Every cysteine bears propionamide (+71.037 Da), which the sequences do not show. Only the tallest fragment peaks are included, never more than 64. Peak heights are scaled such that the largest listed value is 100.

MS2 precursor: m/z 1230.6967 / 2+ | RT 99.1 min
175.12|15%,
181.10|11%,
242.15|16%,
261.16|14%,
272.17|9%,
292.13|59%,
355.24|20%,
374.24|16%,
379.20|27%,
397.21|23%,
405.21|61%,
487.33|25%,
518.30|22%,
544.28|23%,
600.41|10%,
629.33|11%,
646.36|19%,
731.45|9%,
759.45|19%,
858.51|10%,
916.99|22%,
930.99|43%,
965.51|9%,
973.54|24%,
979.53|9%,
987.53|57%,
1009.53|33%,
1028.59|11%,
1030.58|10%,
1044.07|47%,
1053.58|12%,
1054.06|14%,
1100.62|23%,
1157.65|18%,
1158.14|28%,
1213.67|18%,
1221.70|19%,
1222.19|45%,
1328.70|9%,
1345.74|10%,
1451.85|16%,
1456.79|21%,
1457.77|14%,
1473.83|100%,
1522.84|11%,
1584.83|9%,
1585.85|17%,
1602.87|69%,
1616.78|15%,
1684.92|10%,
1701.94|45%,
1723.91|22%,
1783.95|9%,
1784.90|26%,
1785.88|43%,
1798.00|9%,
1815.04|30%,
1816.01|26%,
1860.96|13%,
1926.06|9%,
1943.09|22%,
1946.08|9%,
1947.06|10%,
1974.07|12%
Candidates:
#1 YQLLQLVEPFGVISNHLILNK + a sodium ion in place of a proton (+21.982 Da) (site open)	0.90
Measured neutral mass: 2459.379 Da
Ion assignments: internal QL at 242.15 | y2 at 261.16 | b2 at 292.13 | internal QLL at 355.24 | y3 at 374.24 | b3 at 405.21 | y4 at 487.33 | b4 at 518.30 | y5 at 600.41 | b5-NH3 at 629.33 | b5 at 646.36 | b6 at 759.45 | b7 at 858.51 | b16^2+ at 930.99 | b17^2+ at 987.53 | b8 at 1009.53 | y18^2+ at 1028.59 | b18^2+ at 1044.07 | b19^2+ at 1100.62 | b20^2+ at 1157.65 | precursor-H2O^2+ at 1221.70 | precursor-NH3^2+ at 1222.19 | y13 at 1451.85 | b13 at 1522.84 | y14-NH3 at 1585.85 | y14 at 1602.87 | y15-NH3 at 1684.92 | y15 at 1701.94 | b15 at 1723.91 | y16-NH3 at 1798.00 | y16 at 1815.04 | b16 at 1860.96 | y17-NH3 at 1926.06 | y17 at 1943.09 | b17 at 1974.07

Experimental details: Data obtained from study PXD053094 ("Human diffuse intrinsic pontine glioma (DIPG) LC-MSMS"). The biological source of the sample is Homo sapiens. Sample details: material: anti-Flag immunoprecipitate from whole-cell lysate; extract: Flag affinity pull-down, SDS-PAGE gel bands. The protease used was trypsin. Which instrument and fragmentation? Q Exactive HF and HCD.